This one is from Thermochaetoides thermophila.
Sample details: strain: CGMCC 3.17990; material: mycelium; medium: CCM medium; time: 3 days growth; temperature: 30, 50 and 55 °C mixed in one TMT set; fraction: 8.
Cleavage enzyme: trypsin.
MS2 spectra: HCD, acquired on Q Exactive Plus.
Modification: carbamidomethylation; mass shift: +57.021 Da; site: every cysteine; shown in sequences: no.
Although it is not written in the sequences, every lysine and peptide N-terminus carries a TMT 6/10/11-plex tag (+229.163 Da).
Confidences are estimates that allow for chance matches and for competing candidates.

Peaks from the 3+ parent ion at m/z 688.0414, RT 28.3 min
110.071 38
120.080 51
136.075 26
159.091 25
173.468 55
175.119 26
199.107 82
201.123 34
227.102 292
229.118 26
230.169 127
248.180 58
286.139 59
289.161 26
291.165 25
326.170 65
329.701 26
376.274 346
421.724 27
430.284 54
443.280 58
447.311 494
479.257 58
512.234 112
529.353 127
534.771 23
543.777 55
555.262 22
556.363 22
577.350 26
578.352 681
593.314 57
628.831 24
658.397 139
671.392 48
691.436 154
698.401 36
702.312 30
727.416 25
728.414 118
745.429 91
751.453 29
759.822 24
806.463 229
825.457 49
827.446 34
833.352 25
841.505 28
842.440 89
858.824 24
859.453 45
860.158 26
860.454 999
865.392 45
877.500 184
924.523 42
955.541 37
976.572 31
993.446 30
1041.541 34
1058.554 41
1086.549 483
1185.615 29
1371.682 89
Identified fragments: y1 = 376.27 | y2 = 447.31 | y3 = 578.35 | y4 = 691.44 | y5 = 806.46 | y6 = 877.50 | y7 = 976.57 | b2 = 430.28 | b3 = 529.35 | b4 = 658.40 | b5 = 745.43 | b6 = 860.45 | b8 = 1086.55 | b9 = 1185.62 | b11 = 1371.68 | b5-H2O = 727.42 | b6-H2O = 842.44 | a8 = 1058.55 | internal-PE-CO = 199.11 | internal-VE-CO = 201.12 | internal-PE = 227.10 | internal-VE = 229.12 | internal-VAD = 286.14 | internal-PEV = 326.17 | internal-PEVAD = 512.23 | whole tag = 230.17
Best hit: SLVESDPEVADIMAK, very strong, 99%
Calculated monoisotopic mass: 2061.1070 Da | Precursor error: -2.2 ppm | Backbone bonds with an ion: 12 of 14 | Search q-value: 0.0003 | Organism: Chaetomium thermophilum | Measured neutral mass: 2061.102 Da | Order not fixed by the main ion series: S1-L2, P7-E8